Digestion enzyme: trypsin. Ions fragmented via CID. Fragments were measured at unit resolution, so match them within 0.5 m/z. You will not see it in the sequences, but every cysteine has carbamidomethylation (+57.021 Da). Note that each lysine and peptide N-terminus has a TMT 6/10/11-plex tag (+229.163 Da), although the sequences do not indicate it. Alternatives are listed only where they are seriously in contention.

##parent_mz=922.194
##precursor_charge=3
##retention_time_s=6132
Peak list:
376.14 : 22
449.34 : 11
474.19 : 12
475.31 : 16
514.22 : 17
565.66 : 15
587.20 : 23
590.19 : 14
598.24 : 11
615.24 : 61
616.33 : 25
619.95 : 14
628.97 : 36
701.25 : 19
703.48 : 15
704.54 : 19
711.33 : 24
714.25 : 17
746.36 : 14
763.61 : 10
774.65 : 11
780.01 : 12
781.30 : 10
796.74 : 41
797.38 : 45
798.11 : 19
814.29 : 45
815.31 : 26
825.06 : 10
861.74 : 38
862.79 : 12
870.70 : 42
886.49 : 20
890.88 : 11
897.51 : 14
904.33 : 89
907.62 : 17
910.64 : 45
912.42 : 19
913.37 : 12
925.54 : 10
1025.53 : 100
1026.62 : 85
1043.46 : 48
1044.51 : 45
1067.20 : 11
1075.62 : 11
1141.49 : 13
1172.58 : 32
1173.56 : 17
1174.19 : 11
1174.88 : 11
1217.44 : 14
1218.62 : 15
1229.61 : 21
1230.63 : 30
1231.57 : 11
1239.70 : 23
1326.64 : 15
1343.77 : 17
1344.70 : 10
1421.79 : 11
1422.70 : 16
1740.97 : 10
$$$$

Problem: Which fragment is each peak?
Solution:
y4	514.22
y5 +T	615.24
y6 +V	714.25
y9 +TPL	1025.53
y10 +F	1172.58
y11 +G	1229.61
y12 +N	1343.77
y13++ +F	746.36
y14++ +G	774.65
y17++ +QSS	925.54
b2 +MI	474.19
b3 +L	587.20
b4 +N	701.25
b5 +L	814.29
b7 +TQ	1043.46
b8++ +S	565.66
b9 +S	1217.44
b11++ +GF	711.33
b13++ +NG	796.74
b14++ +F	870.70
b18++	1075.62
y5-NH3	598.24
y12-NH3	1326.64
y5 M+1	616.33
b5 M+1	815.31
y10 M+1	1173.56
y12 M+1	1344.70

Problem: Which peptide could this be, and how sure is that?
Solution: MILNLTQSSGFNGFTPLVTLLLR (almost certain)